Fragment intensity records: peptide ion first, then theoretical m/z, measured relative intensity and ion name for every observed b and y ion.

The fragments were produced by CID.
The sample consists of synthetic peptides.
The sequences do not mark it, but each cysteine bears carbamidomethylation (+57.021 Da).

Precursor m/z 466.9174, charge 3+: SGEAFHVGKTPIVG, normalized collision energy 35
145.061 8 b2
175.108 7 y2
274.103 8 b3
315.138 3 b6++
345.140 4 b4
364.672 3 b7++
385.245 4 y4
454.272 5 y9++
457.230 2 b9++
492.209 1 b5
527.806 17 y10++
556.280 2 b11++
563.324 40 y11++
612.822 47 b12++
627.846 100 y12++
629.268 22 b6
656.356 42 y13++
662.356 20 b13++
671.409 8 y7
728.336 1 b7
770.477 4 y8

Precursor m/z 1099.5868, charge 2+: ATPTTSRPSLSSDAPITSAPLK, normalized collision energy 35
357.250 23 y3
428.287 4 y4
515.319 6 y5
616.366 9 y6
686.839 3 b14++
715.373 11 b7
729.451 2 y7
791.907 1 b16++
812.426 2 b8
826.503 23 y8
885.947 2 b18++
897.540 76 y9
899.458 5 b9
969.992 1 b20++
1012.567 6 y10
1013.544 47 y20++
1026.534 2 b21++
1064.068 2 y21++
1186.631 6 y12
1299.715 2 y13
1301.633 100 b13
1372.670 26 b14
1469.723 1 b15
1483.800 20 y15
1582.807 15 b16
1639.901 1 y16
1683.855 6 b17
1770.887 9 b18
1841.924 54 b19

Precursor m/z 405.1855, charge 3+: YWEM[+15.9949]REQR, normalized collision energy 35
294.664 1 y4++
303.178 7 y2
350.150 17 b2
368.182 13 y5++
391.668 6 b5++
432.220 1 y3
432.703 100 y6++
456.189 2 b6++
479.193 2 b3
525.743 39 y7++

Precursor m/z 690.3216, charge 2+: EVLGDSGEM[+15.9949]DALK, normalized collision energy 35
229.118 5 b2
260.197 4 y2
331.234 3 y3
342.202 4 b3
399.224 1 b4
433.700 2 y8++
446.261 7 y4
491.213 2 y9++
514.251 5 b5
519.724 8 y10++
576.266 100 y11++
593.296 10 y5
601.283 4 b6
625.800 2 y12++
658.304 6 b7
722.339 8 y6
779.360 36 y7
787.347 2 b8
866.392 46 y8
934.382 2 b9
981.419 19 y9
1038.441 56 y10
1049.409 2 b10
1120.446 2 b11
1151.525 19 y11
1233.530 7 b12